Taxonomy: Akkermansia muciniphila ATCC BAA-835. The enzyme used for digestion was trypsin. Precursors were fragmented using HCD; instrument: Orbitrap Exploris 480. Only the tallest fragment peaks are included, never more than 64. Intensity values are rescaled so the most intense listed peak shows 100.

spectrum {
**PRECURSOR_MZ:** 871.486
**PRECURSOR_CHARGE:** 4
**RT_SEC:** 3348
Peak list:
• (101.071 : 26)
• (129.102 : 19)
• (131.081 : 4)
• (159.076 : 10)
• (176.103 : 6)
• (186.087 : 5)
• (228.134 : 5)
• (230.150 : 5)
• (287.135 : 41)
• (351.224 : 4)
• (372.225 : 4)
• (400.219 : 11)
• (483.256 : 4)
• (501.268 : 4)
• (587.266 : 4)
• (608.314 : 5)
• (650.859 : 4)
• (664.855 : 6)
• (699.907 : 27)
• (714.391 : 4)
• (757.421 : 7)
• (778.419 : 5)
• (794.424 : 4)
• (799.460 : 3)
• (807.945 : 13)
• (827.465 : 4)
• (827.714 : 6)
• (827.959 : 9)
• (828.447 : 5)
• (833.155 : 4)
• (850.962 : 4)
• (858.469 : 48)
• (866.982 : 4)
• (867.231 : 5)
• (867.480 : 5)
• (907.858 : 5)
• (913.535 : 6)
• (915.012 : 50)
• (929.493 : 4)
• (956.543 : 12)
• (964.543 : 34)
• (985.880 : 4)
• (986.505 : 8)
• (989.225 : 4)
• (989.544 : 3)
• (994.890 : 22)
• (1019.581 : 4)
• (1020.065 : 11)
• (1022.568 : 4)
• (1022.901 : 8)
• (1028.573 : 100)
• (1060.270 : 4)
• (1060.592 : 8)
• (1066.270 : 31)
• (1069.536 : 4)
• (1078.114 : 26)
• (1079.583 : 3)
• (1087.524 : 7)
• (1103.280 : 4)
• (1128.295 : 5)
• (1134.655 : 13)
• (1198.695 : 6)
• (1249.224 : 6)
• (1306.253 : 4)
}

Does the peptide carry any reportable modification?
None.

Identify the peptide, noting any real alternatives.
TGQLTDEQLTKIVQVITTDGILIEGDLRREK - 0.99

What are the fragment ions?
  351.224 y5++
  699.907 y12++
  757.421 y13++ +D
  807.945 y14++ +T
  858.469 y15++ +T
  915.012 y16++ +I
  964.543 y17++ +V
  1028.573 y18++ +Q
  1078.114 y19++ +V
  1134.655 y20++ +I
  1198.695 y21++ +K
  799.460 y21+++
  1249.224 y22++ +T
  833.155 y22+++
  913.535 y24+++ +QL
  956.543 y25+++ +E
  994.890 y26+++ +D
  1066.270 y28+++ +LT
  159.076 b2+ +TG
  287.135 b3+ +Q
  400.219 b4+ +L
  501.268 b5+ +T
  1087.524 b10+
  608.314 b11++ +K
  664.855 b12++ +I
  714.391 b13++ +V
  778.419 b14++ +Q
  827.959 b15++ +V
  129.102 y1-H2O+
  1020.065 y18-NH3++
  483.256 b5-H2O+
  131.081 a2+
  372.225 a4+
  866.982 precursor-H2O++++
  867.231 precursor-NH3++++
  186.087 GQ internal
  228.134 VQ internal
  230.150 TK internal
  101.071 Q immonium
  867.480 precursor-NH3++++ isotope

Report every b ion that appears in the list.
b2, b3, b4, b5, b10, b11, b12, b13, b14 and b15.